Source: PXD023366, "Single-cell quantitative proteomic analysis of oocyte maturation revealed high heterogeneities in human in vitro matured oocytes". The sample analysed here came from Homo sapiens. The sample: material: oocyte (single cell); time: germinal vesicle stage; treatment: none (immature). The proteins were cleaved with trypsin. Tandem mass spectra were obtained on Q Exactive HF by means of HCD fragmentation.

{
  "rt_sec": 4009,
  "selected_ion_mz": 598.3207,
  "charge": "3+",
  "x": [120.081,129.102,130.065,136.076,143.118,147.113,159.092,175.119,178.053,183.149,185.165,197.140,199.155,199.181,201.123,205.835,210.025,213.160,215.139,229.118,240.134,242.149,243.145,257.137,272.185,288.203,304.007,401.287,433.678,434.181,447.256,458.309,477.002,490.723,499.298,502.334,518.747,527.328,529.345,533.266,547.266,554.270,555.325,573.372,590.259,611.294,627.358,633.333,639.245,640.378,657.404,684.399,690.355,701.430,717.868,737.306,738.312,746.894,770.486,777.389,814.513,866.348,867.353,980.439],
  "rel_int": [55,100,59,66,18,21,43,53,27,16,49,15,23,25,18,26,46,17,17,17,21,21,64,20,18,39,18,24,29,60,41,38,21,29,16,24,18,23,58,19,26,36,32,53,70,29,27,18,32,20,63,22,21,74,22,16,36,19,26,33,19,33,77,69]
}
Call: KEVEVVEIIQATIIR with an iron(III) ion in place of three protons (+52.911 Da); the site is not settled (strong)
Protein: Major vault protein (MVP, Q14764); Position in protein: 155-169; Species: Homo sapiens; Neutral mass: 1791.940 Da
Annotated peaks:
  175.119 y1+
  240.134 b2-H2O+
  288.203 y2+
  401.287 y3+
  433.678 b7++
  502.334 y4+
  573.372 y5+
  684.399 y6-NH3+
  701.430 y6+
  737.306 b6+
  814.513 y7+
  866.348 b7+